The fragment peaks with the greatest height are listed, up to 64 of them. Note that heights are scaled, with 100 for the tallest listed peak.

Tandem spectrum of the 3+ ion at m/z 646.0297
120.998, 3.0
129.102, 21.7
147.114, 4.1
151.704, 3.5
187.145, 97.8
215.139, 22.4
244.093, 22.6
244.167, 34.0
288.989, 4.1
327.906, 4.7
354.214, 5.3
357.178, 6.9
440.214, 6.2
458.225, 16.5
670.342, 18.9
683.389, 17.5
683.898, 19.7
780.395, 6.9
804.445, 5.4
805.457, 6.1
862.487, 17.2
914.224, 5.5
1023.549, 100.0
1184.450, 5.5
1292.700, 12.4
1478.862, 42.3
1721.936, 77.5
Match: TLNEITLKPQKPAEEPK
Confidence: confident, 99%
Modified residues: none; Mass error: -0.2 ppm; Matched intensity: 84%; Bond coverage: 7 of 16; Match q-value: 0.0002; Source protein: ATP-dependent RNA helicase (LOC113496661, A0A7E5VTV9); Taxon: Trichoplusia ni; Measured neutral mass: 1935.067 Da; Order taken from the database: T1-L2, N3-E4, T6-K8, P9-K11, P12-E15
Peak labels:
  129.102 y(1)-H2O
  147.114 y(1)
  187.145 a(2)
  215.139 b(2)
  244.093 int. NE
  244.167 y(2)
  354.214 int. KPQ
  357.178 int. LNE
  440.214 b(4)-H2O
  458.225 b(4)
  670.342 y(6)
  683.389 y(12)++
  1023.549 y(9)
  1478.862 y(13)
  1721.936 y(15)

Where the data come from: Species in the dataset: Spodoptera frugiperda and Trichoplusia ni. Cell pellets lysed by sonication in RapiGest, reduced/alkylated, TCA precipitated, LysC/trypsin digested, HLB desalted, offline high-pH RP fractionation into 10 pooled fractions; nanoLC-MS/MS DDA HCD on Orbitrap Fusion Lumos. Experimental condition: strain: High Five; material: cells; extract: tryptic peptides, high pH reversed-phase prefractionated; method: MaxQuant Andromeda peak list, HCD FTMS. The peptides result from digestion with trypsin. Charge deconvolution was applied to those fragments whose charge was readable.